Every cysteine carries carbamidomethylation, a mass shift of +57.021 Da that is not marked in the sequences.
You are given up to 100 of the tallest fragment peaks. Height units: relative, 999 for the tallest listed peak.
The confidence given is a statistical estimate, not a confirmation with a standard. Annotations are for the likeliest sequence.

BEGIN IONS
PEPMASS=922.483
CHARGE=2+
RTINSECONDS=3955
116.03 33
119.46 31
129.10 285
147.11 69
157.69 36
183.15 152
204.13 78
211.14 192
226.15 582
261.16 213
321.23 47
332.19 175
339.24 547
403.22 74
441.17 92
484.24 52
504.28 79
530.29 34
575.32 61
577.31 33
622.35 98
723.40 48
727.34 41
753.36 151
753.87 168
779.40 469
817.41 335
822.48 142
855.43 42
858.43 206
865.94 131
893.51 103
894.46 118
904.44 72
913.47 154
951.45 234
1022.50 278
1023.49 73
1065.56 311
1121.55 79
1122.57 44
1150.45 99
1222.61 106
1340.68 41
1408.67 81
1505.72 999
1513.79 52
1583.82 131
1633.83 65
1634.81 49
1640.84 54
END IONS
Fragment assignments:
147.11: y1
204.13: y2
261.16: y3
332.19: y4
403.22: y5
504.28: y6
575.32: y7
779.40: y9
951.45: y11
1022.50: y12
1121.55: y13
1222.61: y14
1408.67: y16
1505.72: y17
753.36: y17++
1633.83: y18
817.41: y18++
865.94: y19++
211.14: b2
339.24: b3
622.35: b6
723.40: b7
822.48: b8
893.51: b9
1065.56: b11
1122.57: b12
1340.68: b14
1640.84: b18
129.10: y1-H2O
321.23: b3-H2O
183.15: a2
913.47: p-H2O++
226.15: int. PK
753.87: y17++ M+1
Rank 1: LPKPGETVAGN[Deamidated]GFATAAGGK [99%]
Modified residues: deamidation on N11; Theoretical neutral mass: 1842.9476 Da; Matched intensity: 85%; Measured neutral mass: 1842.951 Da; Residues whose order the peaks leave open: G5-E6, G10-N11

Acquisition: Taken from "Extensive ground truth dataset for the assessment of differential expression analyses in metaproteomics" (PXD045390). The peptides result from digestion with trypsin. Mass spectrometer Orbitrap Exploris 480, fragmentation HCD.